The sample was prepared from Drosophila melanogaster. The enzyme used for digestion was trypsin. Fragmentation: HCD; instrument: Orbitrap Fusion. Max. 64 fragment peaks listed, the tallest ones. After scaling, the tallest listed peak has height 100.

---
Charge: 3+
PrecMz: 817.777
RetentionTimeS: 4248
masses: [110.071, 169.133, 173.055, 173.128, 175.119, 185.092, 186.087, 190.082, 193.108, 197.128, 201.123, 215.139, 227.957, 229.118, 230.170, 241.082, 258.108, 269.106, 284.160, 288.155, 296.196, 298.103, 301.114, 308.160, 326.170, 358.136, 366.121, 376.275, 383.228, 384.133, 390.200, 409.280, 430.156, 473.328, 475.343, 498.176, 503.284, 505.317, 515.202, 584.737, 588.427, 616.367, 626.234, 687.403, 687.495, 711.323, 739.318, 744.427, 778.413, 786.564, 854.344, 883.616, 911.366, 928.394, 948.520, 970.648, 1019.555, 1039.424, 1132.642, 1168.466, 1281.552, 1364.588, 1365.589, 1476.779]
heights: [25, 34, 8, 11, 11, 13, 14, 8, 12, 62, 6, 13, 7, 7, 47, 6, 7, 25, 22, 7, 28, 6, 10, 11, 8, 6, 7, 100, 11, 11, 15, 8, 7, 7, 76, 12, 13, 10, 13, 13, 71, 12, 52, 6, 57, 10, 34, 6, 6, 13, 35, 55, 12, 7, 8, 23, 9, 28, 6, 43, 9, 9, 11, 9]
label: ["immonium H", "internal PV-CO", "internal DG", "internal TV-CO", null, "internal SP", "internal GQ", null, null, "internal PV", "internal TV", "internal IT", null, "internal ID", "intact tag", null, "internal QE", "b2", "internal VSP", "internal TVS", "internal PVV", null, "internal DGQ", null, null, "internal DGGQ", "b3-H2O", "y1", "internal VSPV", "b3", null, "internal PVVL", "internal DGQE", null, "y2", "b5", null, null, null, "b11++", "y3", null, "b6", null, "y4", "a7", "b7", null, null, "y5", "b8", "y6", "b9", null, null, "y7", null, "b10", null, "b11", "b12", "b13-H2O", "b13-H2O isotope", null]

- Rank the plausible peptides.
  1) HMDGGQIDGQEITVSPVVLVK(+229.16) - 0.99